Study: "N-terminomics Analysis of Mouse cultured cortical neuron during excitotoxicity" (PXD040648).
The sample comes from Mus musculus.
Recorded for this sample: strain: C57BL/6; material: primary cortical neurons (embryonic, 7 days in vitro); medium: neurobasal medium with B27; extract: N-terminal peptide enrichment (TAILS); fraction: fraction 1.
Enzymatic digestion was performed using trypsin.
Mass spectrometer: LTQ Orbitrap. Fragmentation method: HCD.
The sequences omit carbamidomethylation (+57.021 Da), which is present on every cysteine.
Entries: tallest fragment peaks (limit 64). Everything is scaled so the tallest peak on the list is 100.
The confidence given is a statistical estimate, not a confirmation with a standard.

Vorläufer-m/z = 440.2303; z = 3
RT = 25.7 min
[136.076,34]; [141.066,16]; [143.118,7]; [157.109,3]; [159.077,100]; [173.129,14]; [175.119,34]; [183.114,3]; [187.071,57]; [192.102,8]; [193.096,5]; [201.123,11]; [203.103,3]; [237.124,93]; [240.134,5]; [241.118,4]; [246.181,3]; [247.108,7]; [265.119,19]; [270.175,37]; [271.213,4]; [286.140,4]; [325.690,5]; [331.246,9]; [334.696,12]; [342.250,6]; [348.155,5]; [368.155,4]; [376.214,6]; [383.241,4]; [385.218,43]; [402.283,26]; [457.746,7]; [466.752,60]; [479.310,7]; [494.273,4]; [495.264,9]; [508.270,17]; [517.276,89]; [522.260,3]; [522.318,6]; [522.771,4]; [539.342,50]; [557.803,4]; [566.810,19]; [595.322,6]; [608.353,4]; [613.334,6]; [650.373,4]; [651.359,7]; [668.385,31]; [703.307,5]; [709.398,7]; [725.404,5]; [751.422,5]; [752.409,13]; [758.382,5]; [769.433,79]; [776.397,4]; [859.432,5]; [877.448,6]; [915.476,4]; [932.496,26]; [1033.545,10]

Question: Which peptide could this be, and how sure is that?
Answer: DAVTYTEHAK(+28.03)R - probable, 90%

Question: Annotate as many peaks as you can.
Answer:
- 136.08: imm(Y)
- 157.11: y(1)-18
- 159.08: a(2)
- 173.13: VT-28 internal
- 175.12: y(1)
- 183.11: VT-18 internal
- 187.07: b(2)
- 201.12: VT internal
- 237.12: TY-28 internal
- 247.11: TY-18 internal
- 265.12: TY internal
- 270.18: y(4)(2+)
- 286.14: b(3)
- 325.69: y(5)-18(2+)
- 331.25: y(2)
- 334.70: y(5)(2+)
- 368.16: TEH internal
- 376.21: y(6)-18(2+)
- 385.22: y(6)(2+)
- 402.28: y(3)
- 457.75: y(7)-18(2+)
- 466.75: y(7)(2+)
- 494.27: EHAK(+28.03) internal
- 508.27: y(8)-18(2+)
- 517.28: y(8)(2+)
- 522.32: y(4)-17
- 539.34: y(4)
- 557.80: y(9)-18(2+)
- 566.81: y(9)(2+)
- 650.37: y(5)-18
- 651.36: y(5)-17
- 668.39: y(5)
- 751.42: y(6)-18
- 752.41: y(6)-17
- 769.43: y(6)
- 915.48: y(7)-17
- 932.50: y(7)
- 1033.55: y(8)